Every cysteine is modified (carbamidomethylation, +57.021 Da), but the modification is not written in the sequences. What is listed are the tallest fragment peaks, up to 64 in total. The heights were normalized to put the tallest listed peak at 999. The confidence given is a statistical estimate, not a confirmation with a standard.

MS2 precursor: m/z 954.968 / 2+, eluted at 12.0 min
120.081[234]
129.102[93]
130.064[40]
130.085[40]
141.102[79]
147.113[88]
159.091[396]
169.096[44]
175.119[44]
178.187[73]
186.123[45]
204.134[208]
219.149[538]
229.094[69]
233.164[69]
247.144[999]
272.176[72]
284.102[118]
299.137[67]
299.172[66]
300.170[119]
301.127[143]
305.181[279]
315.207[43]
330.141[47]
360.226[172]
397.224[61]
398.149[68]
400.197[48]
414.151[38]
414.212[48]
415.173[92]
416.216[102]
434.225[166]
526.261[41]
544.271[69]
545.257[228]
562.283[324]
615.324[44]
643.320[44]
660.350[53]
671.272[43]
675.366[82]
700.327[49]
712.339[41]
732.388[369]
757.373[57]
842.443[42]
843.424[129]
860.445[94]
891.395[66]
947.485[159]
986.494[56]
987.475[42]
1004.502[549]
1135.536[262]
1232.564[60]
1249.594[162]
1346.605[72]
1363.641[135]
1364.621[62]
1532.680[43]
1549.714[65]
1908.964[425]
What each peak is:
* 247.144 = b2+
* 1004.502 = y10+
* 219.149 = a2+
* 159.091 = imm(W)
* 732.388 = y7+
* 562.283 = y5+
* 305.181 = y3+
* 1135.536 = y11+
* 120.081 = imm(F)
* 545.257 = y5-NH3+
* 204.134 = y2+
* 360.226 = b3+
* 434.225 = y4+
* 1249.594 = y12+
* 947.485 = y9+
* 301.127 = int(WN)
* 1363.641 = y13+
* 843.424 = y8-NH3+
* 300.170 = int(IW)
* 416.216 = y4-H2O+
* 860.445 = y8+
* 129.102 = y1-H2O+
* 415.173 = int(WNN)
* 147.113 = y1+
* 675.366 = y6+
* 1346.605 = y13-NH3+
* 272.176 = int(IW-CO)
* 229.094 = int(NN)
* 544.271 = y5-H2O+
* 299.172 = int(QGI)
* 1549.714 = y14+
* 1232.564 = y12-NH3+
* 757.373 = b6-NH3+
* 986.494 = y10-H2O+
* 660.350 = b5+
* 414.212 = int(IWN)
* 330.141 = int(GSQG)
* 186.123 = y2-H2O+
* 643.320 = b5-NH3+
* 1532.680 = y14-NH3+
* 987.475 = y10-NH3+
* 842.443 = y8-H2O+
* 130.085 = y1-NH3+
Candidates, best first:
1. VFIWNNMGSQGIQETGK (0.99)
PTMs: none
Molecular formula: C84H129N23O26S
Calculated mass: 1907.9200 Da
Explained intensity: 82%
Cleavages seen: 15 of 16
Residues the ladder does not order: V1-F2

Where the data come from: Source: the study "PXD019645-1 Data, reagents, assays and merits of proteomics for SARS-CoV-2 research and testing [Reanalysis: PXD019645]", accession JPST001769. Protease: trypsin. Mass spectrometer used: Orbitrap Fusion Lumos.